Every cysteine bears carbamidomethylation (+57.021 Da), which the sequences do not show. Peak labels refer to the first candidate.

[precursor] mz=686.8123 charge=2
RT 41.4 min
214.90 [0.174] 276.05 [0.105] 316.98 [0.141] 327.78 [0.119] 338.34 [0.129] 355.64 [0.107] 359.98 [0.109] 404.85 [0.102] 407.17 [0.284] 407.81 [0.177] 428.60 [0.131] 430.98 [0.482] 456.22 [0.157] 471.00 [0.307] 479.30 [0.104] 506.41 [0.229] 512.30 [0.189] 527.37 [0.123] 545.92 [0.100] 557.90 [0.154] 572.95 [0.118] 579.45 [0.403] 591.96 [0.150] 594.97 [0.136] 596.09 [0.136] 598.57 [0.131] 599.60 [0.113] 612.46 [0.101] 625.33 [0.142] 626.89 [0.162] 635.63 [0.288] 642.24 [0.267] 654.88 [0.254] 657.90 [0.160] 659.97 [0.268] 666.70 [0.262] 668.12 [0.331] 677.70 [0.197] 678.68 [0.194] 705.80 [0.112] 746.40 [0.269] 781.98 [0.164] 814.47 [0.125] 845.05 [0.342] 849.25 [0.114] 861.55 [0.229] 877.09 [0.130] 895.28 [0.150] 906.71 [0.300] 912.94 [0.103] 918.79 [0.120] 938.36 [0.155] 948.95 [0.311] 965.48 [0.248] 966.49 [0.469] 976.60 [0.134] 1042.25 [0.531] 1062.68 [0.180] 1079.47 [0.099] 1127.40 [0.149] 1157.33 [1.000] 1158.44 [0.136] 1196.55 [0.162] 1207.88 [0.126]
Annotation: 276.05 y2 | 407.17 y3 | 506.41 y4 | 579.45 y9²⁺ | 677.70 prec-H2O²⁺ | 895.28 y7 | 966.49 b8 | 1042.25 y8 | 1079.47 b9-H2O | 1157.33 y9 | 1158.44 y9 M+1
Possible peptides:
1) SQDFLM(ox)EVMEK | confident
Monoisotopic mass: 1371.6050 Da; Precursor mass error: +3.6 ppm; Intensity explained: 28%; Protein match: Cof subfamily protein (Haloacid dehalogenase superfamily)/HAD superfamily hydrolase (TIGR01484 family) (C8U37_102174, A0A2T5IQH3); Organism: Trichococcus patagoniensis; Observed mass: 1371.610 Da; Order not shown by the fragments: S1-Q2, L5-E7, E10-K11

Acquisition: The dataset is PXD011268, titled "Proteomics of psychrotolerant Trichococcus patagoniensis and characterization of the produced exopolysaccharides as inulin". Sample from Trichococcus patagoniensis. Cells lysed by French press; 40 µg protein run briefly on SDS gel, Coomassie stained, reduced and carbamidomethylated, cut into 4 slices, in-gel trypsin digestion; nanoLC–LTQ-Orbitrap XL MS/MS. Recorded for this sample: strain: DSM 18806T; material: cells; treatment: growth at 30 °C; extract: French press lysate, in-gel tryptic digest; fraction: gel slice c. Proteolytic enzyme: trypsin. Fragmented by CID. Fragment masses are of low resolution, good to about 0.5 m/z.